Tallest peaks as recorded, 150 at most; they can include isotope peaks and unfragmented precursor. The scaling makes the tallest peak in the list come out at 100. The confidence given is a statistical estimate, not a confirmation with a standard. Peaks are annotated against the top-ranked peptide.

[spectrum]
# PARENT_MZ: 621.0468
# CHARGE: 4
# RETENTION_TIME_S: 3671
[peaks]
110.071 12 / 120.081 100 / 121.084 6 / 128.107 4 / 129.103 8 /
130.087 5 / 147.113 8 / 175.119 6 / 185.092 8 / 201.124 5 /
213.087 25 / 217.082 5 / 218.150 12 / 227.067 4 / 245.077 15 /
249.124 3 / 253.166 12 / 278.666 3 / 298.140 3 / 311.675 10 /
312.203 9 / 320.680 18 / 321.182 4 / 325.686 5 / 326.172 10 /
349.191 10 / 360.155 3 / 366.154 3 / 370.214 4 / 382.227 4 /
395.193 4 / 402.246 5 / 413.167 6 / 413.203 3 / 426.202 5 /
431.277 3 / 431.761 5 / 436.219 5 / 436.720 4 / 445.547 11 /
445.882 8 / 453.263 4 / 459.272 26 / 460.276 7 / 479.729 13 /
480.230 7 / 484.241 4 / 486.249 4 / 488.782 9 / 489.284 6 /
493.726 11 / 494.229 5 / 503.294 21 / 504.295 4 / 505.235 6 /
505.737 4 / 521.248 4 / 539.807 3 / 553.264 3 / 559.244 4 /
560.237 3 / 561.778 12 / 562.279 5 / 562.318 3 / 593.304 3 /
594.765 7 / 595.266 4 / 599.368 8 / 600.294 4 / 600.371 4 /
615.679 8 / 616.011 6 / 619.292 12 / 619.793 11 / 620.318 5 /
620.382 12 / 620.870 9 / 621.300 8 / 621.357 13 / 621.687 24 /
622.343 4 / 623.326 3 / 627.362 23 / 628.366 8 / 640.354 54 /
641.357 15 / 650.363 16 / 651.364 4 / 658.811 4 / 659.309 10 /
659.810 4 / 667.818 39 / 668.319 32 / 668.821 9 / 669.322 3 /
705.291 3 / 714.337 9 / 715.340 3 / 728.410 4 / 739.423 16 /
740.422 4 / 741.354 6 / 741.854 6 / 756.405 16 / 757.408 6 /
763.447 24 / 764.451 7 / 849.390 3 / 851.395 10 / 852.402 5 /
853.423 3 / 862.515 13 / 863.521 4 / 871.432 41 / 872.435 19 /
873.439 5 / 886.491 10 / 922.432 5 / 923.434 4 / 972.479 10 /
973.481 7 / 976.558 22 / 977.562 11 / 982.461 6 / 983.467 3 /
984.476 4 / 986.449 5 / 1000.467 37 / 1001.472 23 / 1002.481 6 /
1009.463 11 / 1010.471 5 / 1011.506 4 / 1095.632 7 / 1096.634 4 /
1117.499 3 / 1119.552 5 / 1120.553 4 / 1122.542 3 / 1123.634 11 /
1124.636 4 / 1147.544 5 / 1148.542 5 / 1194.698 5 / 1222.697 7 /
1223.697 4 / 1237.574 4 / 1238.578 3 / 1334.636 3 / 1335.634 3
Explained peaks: 147.113 y1 +K; 218.150 y2 +A; 349.191 y3 +M; 486.249 y4 +H; 600.294 y5 +N; 714.337 y6 +N; 851.395 y7 +H; 426.202 y7(2+); 922.432 y8 +A; 1009.463 y9 +S; 505.235 y9(2+); 1122.542 y10 +L; 561.778 y10(2+); 1237.574 y11 +D; 619.292 y11(2+); 1334.636 y12 +P; 667.818 y12(2+); 445.547 y12(3+); 741.354 y13(2+) +F; 312.203 b2 +(ac)-LR; 459.272 b3 +F; 278.666 b4(2+) +P; 627.362 b5 +A; 756.405 b6 +E; 871.432 b7 +D; 436.219 b7(2+); 1000.467 b8 +E; 1147.544 b9 +F; 129.103 y1-H2O; 130.087 y1-NH3; 201.124 y2-NH3; 553.264 y10-NH3(2+); 658.811 y12-H2O(2+); 659.309 y12-NH3(2+); 853.423 b7-H2O; 982.461 b8-H2O; 128.107 a1; 431.277 a3; 599.368 a5; 728.410 a6; 972.479 a8; 1119.552 a9; 185.092 int PD-CO; 213.087 int PD; 217.082 int ED-CO; 227.067 int ED-H2O; 245.077 int ED; 298.140 int PAE; 326.172 int PDL; 360.155 int FPD; 366.154 int HNN; 413.167 int PAED; 413.203 int PDLS; 484.241 int PDLSA; 621.300 int PDLSAH; 110.071 imm(H); 120.081 imm(F); 121.084 imm(F) M+1; 436.720 b7(2+) M+1; 445.882 y12(3+) M+1; 460.276 b3 M+1; 505.737 y9(2+) M+1; 562.279 y10(2+) M+1; 600.371 a5 M+1; 619.793 y11(2+) M+1; 628.366 b5 M+1; 659.810 y12-NH3(2+) M+1; 668.319 y12(2+) M+1; 668.821 y12(2+) M+2; 669.322 y12(2+) M+3; 715.340 y6 M+1; 741.854 y13(2+) M+1; 757.408 b6 M+1; 852.402 y7 M+1; 872.435 b7 M+1; 873.439 b7 M+2; 923.434 y8 M+1; 973.481 a8 M+1; 983.467 b8-H2O M+1; 984.476 b8-H2O M+2; 1001.472 b8 M+1; 1002.481 b8 M+2; 1010.471 y9 M+1; 1120.553 a9 M+1; 1148.542 b9 M+1; 1238.578 y11 M+1; 1335.634 y12 M+1
Top candidate: (ac)-LRFPAEDEFPDLSAHNNHMAK
Certainty: 99%
PTMs: acetylation on the N-terminus; Formula: C109H161N31O34S; Calculated monoisotopic mass: 2480.1543 Da; Precursor mass error: +1.5 ppm; Measured neutral mass: 2480.158 Da; Residues the ladder does not order: L1-R2

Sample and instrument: The sample material stems from Homo sapiens. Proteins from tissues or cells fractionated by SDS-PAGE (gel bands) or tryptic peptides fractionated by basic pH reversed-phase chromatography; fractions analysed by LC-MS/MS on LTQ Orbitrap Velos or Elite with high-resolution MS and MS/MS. Experimental condition: clinical group: histologically normal; time: adult; material: retina; extract: SDS-PAGE gel protein fractionation; method: gel fractionation, LTQ Orbitrap Elite; fraction: 15. Protease for the digest: trypsin. Fragmentation was carried out by HCD.